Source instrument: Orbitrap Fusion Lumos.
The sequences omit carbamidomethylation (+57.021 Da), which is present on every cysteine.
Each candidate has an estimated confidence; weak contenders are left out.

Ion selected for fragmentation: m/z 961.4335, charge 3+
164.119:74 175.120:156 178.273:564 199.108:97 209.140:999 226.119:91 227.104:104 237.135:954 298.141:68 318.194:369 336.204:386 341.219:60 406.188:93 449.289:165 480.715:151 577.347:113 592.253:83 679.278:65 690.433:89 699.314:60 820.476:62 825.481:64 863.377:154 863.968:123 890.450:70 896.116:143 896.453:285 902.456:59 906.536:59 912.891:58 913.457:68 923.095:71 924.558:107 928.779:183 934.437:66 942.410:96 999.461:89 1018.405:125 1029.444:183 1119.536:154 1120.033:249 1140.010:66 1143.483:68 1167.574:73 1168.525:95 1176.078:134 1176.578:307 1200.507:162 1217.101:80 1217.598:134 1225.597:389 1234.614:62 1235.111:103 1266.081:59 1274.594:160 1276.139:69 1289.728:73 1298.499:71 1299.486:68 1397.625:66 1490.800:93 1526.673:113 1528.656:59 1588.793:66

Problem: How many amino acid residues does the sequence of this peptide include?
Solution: Its length is 26 residues.

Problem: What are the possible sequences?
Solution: HVVLGAIENKVES(ph)KGNS(ph)PPSSGEACR (confidence 99%)

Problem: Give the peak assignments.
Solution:
- y1, 175.120
- a2, 209.140
- b2, 237.135
- b3-H2O, 318.194
- b3, 336.204
- VLGA internal, 341.219
- y3, 406.188
- b4, 449.289
- y9²⁺, 480.715
- b6, 577.347
- y5, 592.253
- b7, 690.433
- y8, 863.377
- precursor-H3PO4³⁺, 928.779
- y9-H2O, 942.410
- y10-H3PO4, 1029.444
- y21-H3PO4²⁺, 1140.010
- y11-H3PO4, 1143.483
- y22-H3PO4²⁺, 1168.525
- y12-H3PO4, 1200.507
- b24-H3PO4²⁺, 1225.597
- b12, 1289.728
- y12, 1298.499
- y12 13C, 1299.486

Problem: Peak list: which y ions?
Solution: y1, y3, y5, y8, y9 and y12.